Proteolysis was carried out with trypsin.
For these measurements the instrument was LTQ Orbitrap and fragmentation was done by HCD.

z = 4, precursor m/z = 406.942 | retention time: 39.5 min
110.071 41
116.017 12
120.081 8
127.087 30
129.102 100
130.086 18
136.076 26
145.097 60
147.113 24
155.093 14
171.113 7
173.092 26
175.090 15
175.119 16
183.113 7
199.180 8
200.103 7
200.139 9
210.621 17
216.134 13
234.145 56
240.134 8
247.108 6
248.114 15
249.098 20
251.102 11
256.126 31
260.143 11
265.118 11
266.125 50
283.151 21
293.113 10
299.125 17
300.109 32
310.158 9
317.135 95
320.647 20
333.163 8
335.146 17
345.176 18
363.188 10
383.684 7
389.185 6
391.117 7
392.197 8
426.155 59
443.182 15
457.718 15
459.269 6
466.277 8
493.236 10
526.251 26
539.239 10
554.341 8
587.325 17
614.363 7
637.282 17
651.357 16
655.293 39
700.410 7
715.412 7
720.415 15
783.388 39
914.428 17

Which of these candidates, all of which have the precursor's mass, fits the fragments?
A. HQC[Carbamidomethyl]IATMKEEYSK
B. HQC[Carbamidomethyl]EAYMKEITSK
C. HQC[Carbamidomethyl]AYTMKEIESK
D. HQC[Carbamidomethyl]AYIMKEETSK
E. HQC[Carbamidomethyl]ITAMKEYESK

Pick E, HQC[Carbamidomethyl]ITAMKEYESK.

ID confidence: very high
Peak assignments: 110.071 [H immonium], 129.102 [y1-H2O], 130.086 [y1-NH3], 136.076 [Y immonium], 147.113 [y1], 173.092 [y3-H2O++], 216.134 [y2-H2O], 234.145 [y2], 248.114 [b2-H2O], 249.098 [b2-NH3], 260.143 [MK internal], 265.118 [EY-CO internal], 266.125 [b2], 293.113 [EY internal], 320.647 [b5++], 345.176 [y3-H2O], 363.188 [y3], 383.684 [y6-NH3++], 389.185 [MKE internal], 392.197 [y6++], 426.155 [b3], 457.718 [y7++], 493.236 [y8++], 526.251 [y4], 539.239 [b4], 637.282 [y5-H2O], 655.293 [y5], 783.388 [y6], 914.428 [y7]